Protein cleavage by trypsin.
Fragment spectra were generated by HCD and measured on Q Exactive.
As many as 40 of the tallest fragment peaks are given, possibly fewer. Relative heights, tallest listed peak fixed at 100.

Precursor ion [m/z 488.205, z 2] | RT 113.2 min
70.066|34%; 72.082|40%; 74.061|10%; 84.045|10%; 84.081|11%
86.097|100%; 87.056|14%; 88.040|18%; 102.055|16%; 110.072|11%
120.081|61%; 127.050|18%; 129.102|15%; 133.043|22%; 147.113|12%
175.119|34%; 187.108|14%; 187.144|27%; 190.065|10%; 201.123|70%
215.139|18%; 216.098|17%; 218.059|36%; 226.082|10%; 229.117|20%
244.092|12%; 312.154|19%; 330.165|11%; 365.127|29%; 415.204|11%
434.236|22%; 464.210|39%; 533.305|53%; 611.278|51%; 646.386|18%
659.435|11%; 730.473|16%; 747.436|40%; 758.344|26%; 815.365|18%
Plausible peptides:
1. C[Carbamidomethyl]GFFSSDR: 99%
Modifications: carbamidomethylation on C1
Elemental formula: C41H58N12O14S
Share of listed intensity explained: 34%
Order not fixed by the main ion series: S5-D7
Peak identities: imm(F) = 120.081 | y5 = 611.278 | y4 = 464.210 | b2 = 218.059 | y1 = 175.119 | b3 = 365.127 | y6 = 758.344 | a1 = 133.043 | imm(D) = 88.040 | y7 = 815.365 | a2 = 190.065